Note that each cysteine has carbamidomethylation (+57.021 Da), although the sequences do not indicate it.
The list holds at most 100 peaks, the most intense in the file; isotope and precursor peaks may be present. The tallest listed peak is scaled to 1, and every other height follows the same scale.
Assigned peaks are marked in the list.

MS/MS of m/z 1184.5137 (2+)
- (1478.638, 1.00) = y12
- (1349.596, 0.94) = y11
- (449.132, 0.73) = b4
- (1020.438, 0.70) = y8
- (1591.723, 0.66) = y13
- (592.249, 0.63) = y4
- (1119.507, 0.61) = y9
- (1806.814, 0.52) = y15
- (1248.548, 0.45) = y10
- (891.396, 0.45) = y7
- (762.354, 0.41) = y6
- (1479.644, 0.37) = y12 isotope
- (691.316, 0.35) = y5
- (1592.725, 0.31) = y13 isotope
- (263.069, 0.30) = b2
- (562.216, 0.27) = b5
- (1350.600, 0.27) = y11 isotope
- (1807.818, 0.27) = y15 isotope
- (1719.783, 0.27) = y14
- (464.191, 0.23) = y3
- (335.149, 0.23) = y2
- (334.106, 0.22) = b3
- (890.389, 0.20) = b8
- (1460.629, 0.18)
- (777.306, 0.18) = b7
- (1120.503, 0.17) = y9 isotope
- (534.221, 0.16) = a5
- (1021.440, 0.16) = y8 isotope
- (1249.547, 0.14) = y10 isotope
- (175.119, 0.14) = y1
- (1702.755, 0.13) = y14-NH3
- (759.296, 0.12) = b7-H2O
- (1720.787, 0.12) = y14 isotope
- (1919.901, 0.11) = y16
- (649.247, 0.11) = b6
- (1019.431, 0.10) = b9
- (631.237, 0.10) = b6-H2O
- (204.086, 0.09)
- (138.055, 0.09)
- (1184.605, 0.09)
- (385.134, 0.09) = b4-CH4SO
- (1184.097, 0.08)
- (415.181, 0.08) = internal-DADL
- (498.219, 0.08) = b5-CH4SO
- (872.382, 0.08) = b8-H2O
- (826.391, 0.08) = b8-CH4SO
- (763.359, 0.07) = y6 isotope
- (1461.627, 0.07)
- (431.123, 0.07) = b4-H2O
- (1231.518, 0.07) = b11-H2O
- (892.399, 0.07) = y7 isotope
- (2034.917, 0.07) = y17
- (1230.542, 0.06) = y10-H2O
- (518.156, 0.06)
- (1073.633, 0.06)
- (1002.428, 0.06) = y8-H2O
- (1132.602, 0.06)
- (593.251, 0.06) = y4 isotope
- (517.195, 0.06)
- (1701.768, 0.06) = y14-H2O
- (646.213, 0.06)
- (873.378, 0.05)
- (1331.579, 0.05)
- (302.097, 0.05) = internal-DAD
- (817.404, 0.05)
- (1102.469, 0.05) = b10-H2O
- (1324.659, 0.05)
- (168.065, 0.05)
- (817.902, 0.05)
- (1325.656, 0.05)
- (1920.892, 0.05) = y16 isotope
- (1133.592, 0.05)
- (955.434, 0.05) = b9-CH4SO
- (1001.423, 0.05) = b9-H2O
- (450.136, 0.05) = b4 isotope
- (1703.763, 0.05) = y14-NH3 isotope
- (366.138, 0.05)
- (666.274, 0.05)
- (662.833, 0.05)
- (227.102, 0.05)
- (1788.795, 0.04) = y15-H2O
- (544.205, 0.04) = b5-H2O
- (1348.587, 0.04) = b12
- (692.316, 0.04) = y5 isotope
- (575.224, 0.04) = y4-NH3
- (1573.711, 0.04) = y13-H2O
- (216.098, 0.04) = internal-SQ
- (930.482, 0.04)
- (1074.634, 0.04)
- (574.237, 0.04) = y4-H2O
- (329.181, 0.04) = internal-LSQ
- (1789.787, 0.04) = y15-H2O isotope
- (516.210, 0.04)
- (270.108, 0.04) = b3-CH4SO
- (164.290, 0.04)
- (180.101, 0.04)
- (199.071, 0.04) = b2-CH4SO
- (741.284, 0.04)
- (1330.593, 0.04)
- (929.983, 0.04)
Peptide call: M[Oxidation]DADLSQLQ[Deamidated]TEVEEAVQECR
Estimated probability: 99%
Modified residues: oxidation on M1 and deamidation on Q9
Chemical formula: C94H154N26O41S2
Theoretical neutral mass: 2367.0206 Da
Precursor mass error: -3.3 ppm
Backbone bonds with an ion: 18 of 19
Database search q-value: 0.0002
Precursor neutral mass: 2367.013 Da

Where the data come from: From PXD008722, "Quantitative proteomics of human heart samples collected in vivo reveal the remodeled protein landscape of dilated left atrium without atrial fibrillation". The biological material was derived from Homo sapiens. Experimental condition: material: right atrium biopsy; clinical group: mitral valve regurgitation; fraction: 12. Digestion: trypsin. The spectra come from Q Exactive, and fragmentation was by HCD.